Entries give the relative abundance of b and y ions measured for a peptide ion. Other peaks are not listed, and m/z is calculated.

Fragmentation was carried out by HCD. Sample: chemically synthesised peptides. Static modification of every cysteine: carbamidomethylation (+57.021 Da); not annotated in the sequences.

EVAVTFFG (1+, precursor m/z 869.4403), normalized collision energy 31
{223.108, 40} (y2)
{229.118, 41} (b2)
{300.155, 100} (b3)
{370.176, 5} (y3)
{399.224, 20} (b4)
{500.271, 15} (b5)
{647.340, 6} (b6)

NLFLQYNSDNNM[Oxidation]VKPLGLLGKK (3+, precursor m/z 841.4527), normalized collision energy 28
{147.113, 9} (y1)
{228.134, 60} (b2)
{275.208, 4} (y2)
{332.229, 14} (y3)
{375.203, 100} (b3)
{445.313, 7} (y4)
{488.287, 14} (b4)
{615.419, 5} (y6)
{714.424, 11} (y13^2)
{771.937, 7} (y14^2)
{779.409, 7} (b6)
{815.453, 23} (y15^2)
{825.556, 39} (y8)
{872.475, 63} (y16^2)
{953.651, 11} (y9)
{954.006, 89} (y17^2)
{1018.036, 54} (y18^2)
{1052.719, 4} (y10)
{1074.578, 74} (y19^2)
{1148.112, 35} (y20^2)
{1313.797, 4} (y12)
{1427.840, 4} (y13)

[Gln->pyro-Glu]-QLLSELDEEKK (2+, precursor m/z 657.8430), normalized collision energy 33
{147.113, 51} (y1)
{225.123, 9} (b2)
{275.208, 43} (y2)
{338.207, 49} (b3)
{381.206, 4} (y6^2)
{404.250, 17} (y3)
{425.239, 36} (b4)
{489.243, 35} (y8^2)
{533.293, 28} (y4)
{545.785, 34} (y9^2)
{554.282, 9} (b5)
{648.320, 59} (y5)
{761.404, 100} (y6)
{890.447, 45} (y7)
{977.479, 86} (y8)

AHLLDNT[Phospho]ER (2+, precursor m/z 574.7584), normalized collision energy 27
{175.119, 10} (y1)
{209.103, 100} (b2)
{304.162, 22} (y2)
{322.187, 57} (b3)
{435.271, 11} (b4)
{539.240, 22} (y8^2)
{550.298, 11} (b5)
{599.219, 7} (y4)
{664.341, 3} (b6)
{714.245, 17} (y5)
{827.329, 42} (y6)
{940.414, 61} (y7)
{974.398, 1} (b8)

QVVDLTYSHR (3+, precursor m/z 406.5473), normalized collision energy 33
{156.593, 3} (y2^2)
{175.119, 62} (y1)
{200.109, 3} (y3^2)
{228.134, 7} (b2)
{281.640, 9} (y4^2)
{312.178, 19} (y2)
{332.164, 20} (y5^2)
{388.706, 6} (y6^2)
{399.210, 92} (y3)
{442.230, 6} (b4)
{446.220, 8} (y7^2)
{495.754, 2} (y8^2)
{562.273, 100} (y4)
{656.361, 14} (b6)
{663.321, 90} (y5)
{776.405, 16} (y6)
{891.432, 21} (y7)

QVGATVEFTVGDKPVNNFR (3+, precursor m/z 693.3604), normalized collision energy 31
{175.119, 8} (y1)
{228.134, 16} (b2)
{285.156, 4} (b3)
{322.187, 3} (y2)
{356.193, 2} (b4)
{373.701, 9} (y6^2)
{436.230, 4} (y3)
{437.748, 11} (y7^2)
{495.262, 2} (y8^2)
{523.773, 14} (y9^2)
{550.273, 10} (y4)
{573.307, 15} (y10^2)
{623.831, 25} (y11^2)
{649.342, 6} (y5)
{685.352, 1} (b7)
{697.365, 42} (y12^2)
{746.394, 100} (y6)
{761.886, 58} (y13^2)
{811.420, 35} (y14^2)
{832.420, 1} (b8)
{861.944, 42} (y15^2)
{874.489, 36} (y7)
{897.463, 11} (y16^2)
{925.973, 62} (y17^2)
{975.508, 5} (y18^2)
{989.516, 11} (y8)
{1046.538, 53} (y9)
{1145.606, 18} (y10)
{1246.654, 16} (y11)
{1393.722, 9} (y12)
{1522.765, 6} (y13)

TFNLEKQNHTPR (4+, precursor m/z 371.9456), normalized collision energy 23
{175.119, 3} (y1)
{249.123, 5} (b2)
{272.172, 12} (y2)
{312.664, 1} (y5^2)
{373.219, 8} (y3)
{374.872, 3} (y9^3)
{376.694, 2} (y6^2)
{412.886, 46} (y10^3)
{440.741, 8} (y7^2)
{461.909, 100} (y11^3)
{505.262, 18} (y8^2)
{510.278, 2} (y4)
{556.778, 2} (b9^2)
{561.804, 24} (y9^2)
{618.826, 13} (y10^2)
{624.321, 12} (y5)

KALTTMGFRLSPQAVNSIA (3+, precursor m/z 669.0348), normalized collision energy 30
{200.139, 2} (b2)
{203.139, 12} (y2)
{290.171, 2} (y3)
{313.223, 3} (b3)
{404.214, 1} (y4)
{414.271, 2} (b4)
{503.779, 2} (b9^2)
{515.319, 3} (b5)
{560.321, 2} (b10^2)
{603.837, 16} (b11^2)
{646.359, 4} (b6)
{652.363, 4} (b12^2)
{702.378, 2} (y7)
{703.381, 2} (b7)
{716.392, 43} (b13^2)
{745.893, 1} (y14^2)
{751.911, 100} (b14^2)
{799.431, 1} (y8)
{801.445, 59} (b15^2)
{850.449, 3} (b8)
{858.467, 25} (b16^2)
{901.983, 41} (b17^2)
{903.483, 3} (y17^2)
{1206.666, 4} (b11)

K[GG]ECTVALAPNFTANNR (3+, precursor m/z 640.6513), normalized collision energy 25
{366.671, 2} (b5^2)
{372.188, 2} (b2)
{402.189, 11} (b6^2)
{403.205, 4} (y3)
{458.731, 19} (b7^2)
{467.230, 100} (y8^2)
{474.242, 10} (y4)
{494.250, 6} (b8^2)
{502.749, 11} (y9^2)
{575.290, 17} (y5)
{633.266, 2} (b4)
{673.332, 2} (b11^2)
{722.358, 16} (y6)
{732.334, 8} (b5)
{803.372, 32} (b6)
{836.401, 11} (y7)
{916.456, 22} (b7)
{933.454, 62} (y8)
{987.493, 34} (b8)
{1004.491, 5} (y9)

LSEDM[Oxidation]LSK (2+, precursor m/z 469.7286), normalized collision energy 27
{147.113, 3} (y1)
{201.123, 26} (b2)
{234.145, 7} (y2)
{347.229, 3} (y3)
{413.187, 4} (y7^2)
{494.264, 5} (y4)
{592.228, 3} (b5)
{609.291, 16} (y5)
{738.334, 57} (y6)
{825.366, 100} (y7)